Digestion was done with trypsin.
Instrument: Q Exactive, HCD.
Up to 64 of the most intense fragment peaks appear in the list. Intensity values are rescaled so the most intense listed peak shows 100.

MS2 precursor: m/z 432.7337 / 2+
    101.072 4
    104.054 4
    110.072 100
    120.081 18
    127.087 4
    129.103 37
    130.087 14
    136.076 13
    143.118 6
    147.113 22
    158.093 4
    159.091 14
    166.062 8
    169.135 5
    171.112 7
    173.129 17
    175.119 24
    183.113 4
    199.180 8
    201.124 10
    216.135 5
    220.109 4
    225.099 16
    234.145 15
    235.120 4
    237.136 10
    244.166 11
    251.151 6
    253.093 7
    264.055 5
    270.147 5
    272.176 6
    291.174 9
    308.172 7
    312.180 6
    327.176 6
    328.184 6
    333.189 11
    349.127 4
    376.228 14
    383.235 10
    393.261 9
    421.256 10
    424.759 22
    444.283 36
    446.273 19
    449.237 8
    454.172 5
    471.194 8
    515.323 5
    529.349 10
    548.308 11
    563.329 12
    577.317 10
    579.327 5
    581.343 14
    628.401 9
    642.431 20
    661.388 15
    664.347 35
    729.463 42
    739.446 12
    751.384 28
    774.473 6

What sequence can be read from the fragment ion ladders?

At charge 2+, a precursor m/z of 432.7337 gives a neutral mass of 863.453 Da.

y ladder as read from the C-terminus, with water plus a proton (19.018) as the base:
y1 175.119: +156.101 = R
y3 333.189: +158.070 = tentatively A + S, or G + T, order unknown
y4 446.273: +113.084 = L/I
y5 577.317: +131.044 = M
y6 664.347: +87.030 = S
y7 751.384: +87.037 = S
Whole peptide (MH+) minus the last y ion: 113.08 = L/I

Reading, N- to C-terminus: LSSML[158.070]R (unresolved stretches are given as masses). Each L may be isoleucine.

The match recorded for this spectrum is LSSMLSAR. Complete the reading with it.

158.070: SA, 158.069 by calculation
The peptide's calculated mass is 863.453 Da.

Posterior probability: 99%
Fragment annotation:
y6 664.347
y7 751.384
y1 175.119
y4 446.273
a2 173.129
y3 333.189
b2 201.124
y5 577.317
b3-H2O 270.147
b2-H2O 183.113
y1-NH3 158.093
M immonium 104.054